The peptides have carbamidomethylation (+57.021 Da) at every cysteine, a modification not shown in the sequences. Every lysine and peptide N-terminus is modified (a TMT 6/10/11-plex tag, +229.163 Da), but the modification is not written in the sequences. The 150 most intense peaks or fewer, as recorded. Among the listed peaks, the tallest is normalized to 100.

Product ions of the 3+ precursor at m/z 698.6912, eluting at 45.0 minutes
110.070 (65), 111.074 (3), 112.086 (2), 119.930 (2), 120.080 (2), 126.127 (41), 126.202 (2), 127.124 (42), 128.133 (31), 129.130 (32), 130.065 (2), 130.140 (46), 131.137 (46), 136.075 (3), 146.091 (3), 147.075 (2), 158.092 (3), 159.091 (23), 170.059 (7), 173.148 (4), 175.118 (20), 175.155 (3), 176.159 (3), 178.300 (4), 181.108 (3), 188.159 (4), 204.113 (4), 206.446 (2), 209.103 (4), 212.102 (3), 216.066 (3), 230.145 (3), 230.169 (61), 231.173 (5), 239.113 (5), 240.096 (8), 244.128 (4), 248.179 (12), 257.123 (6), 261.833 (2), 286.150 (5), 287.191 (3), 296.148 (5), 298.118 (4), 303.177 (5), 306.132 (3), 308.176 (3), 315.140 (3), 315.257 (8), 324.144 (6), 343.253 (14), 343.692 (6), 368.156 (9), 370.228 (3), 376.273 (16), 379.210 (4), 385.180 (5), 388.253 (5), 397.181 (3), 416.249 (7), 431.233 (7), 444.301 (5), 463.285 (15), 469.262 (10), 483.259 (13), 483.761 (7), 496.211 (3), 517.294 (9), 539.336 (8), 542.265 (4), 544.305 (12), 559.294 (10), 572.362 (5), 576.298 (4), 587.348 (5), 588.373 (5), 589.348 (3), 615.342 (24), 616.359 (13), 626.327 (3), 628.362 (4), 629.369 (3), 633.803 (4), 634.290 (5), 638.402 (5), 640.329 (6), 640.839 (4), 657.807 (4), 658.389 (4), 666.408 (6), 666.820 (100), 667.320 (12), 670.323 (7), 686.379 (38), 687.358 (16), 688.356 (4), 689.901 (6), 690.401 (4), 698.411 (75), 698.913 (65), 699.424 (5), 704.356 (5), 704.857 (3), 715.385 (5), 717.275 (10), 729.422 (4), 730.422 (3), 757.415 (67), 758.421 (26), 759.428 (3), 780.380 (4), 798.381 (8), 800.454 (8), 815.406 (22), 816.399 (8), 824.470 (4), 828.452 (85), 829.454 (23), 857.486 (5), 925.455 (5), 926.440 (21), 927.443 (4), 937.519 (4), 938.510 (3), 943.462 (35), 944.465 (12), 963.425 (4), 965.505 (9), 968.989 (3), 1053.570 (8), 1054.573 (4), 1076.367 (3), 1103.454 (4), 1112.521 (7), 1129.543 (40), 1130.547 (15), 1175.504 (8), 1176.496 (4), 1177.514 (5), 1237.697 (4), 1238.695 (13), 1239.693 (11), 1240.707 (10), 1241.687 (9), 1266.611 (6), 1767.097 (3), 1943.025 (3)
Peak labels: b(6) 828.452 | b(5) 757.415 | Imm-H 110.070 | intact tag 230.169 | tag reporter 131.137 | tag reporter 130.140 | tag reporter 127.124 | tag reporter 126.127 | y(8) 1129.543 | b(4) 686.379 | y(7) 943.462 | tag reporter 129.130 | tag reporter 128.133 | b(5) M+1 758.421 | b(3) 615.342 | b(6) M+1 829.454 | Imm-W 159.091 | y(6) 815.406 | y(7)-NH3 926.440 | y(1) 175.118 | y(5) 687.358 | y(8) M+1 1130.547 | b(7)^2+ 483.259 | y(7) M+1 944.465 | b(2) 544.305 | y(4) 559.294 | b(7) 965.505 | a(6) 800.454 | y(6)-NH3 798.381 | y(3) 431.233 | b(7)^2+ M+1 483.761 | y(5)-NH3 670.323 | b(1) 416.249 | y(8)-NH3 1112.521 | internal-HW 324.144 | internal-QQ 257.123 | b(9)^2+ 640.329 | y(9) 1266.611 | a(1) 388.253 | y(2)-NH3 286.150 | internal-HW-CO 296.148 | a(3) 587.348 | intact tag M+1 231.173 | b(10)^2+ 704.356 | y(2) 303.177 | internal-QQQ 385.180 | a(7) 937.519 | a(5) 729.422 | y(9)^2+ 633.803 | y(7)-NH3 M+1 927.443 | y(4)-NH3 542.265 | y(5) M+1 688.356 | b(8)^2+ 576.298 | internal-AH 209.103 | y(1)-NH3 158.092 | internal-AH-CO 181.108 | b(5) M+2 759.428 | a(5) M+1 730.422 | Imm-H M+1 111.074 | b(10)^2+ M+1 704.857 | Imm-R-NH3 112.086
Interpretation: WQAAAAHWQQQQQQR [high, 99%]
Elemental formula: C89[13C]4H137N30[15N]O25; Matched intensity: 60%; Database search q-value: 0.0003; Taxon: Mus musculus; Measured neutral mass: 2093.052 Da; Termini: one end was not made by the enzyme

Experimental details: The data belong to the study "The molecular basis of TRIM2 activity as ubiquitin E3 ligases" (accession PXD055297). The study's record names Homo sapiens and Mus musculus. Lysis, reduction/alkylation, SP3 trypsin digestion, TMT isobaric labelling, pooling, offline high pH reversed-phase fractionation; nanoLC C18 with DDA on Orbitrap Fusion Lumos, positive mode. Recorded for this sample: method: TMT isobaric labelling, high pH reversed-phase fractionation, nanoLC-MS/MS DDA; fraction: fraction 3. Proteins were proteolysed with trypsin. Precursor fragmentation: HCD.